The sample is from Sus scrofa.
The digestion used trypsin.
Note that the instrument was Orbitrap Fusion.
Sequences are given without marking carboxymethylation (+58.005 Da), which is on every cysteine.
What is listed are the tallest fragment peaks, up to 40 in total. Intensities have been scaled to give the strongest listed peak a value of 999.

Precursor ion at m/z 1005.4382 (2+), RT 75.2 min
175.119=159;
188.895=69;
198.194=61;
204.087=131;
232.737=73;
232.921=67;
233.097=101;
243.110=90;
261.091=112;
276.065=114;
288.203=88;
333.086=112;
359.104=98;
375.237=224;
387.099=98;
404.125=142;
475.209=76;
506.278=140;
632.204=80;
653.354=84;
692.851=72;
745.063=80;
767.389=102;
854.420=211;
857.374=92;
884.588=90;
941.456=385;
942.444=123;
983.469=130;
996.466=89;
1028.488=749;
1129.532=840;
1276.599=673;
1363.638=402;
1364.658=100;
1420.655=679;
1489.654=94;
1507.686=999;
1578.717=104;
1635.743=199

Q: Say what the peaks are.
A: y14 1507.69, y10 1129.53, y9 1028.49, y13 1420.66, y11 1276.60, y12 1363.64, y8 941.46, y3 375.24, y7 854.42, y16 1635.74, y1 175.12, internal CNGA 404.13, y4 506.28, internal CN 276.07, b2 261.09, internal CNG 333.09, y15 1578.72, y6 767.39, a2 233.10, internal NGA 243.11, y2 288.20

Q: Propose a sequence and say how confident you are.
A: {"VCNGASGSFTSSSNFMSIR": 0.99}

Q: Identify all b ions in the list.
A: b2.

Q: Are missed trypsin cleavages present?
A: There are none.

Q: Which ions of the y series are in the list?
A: y1, y2, y3, y4, y6, y7, y8, y9, y10, y11, y12, y13, y14, y15 and y16.

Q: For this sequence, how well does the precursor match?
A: Calculation gives m/z 1005.4382, hence an error of 0.0 ppm.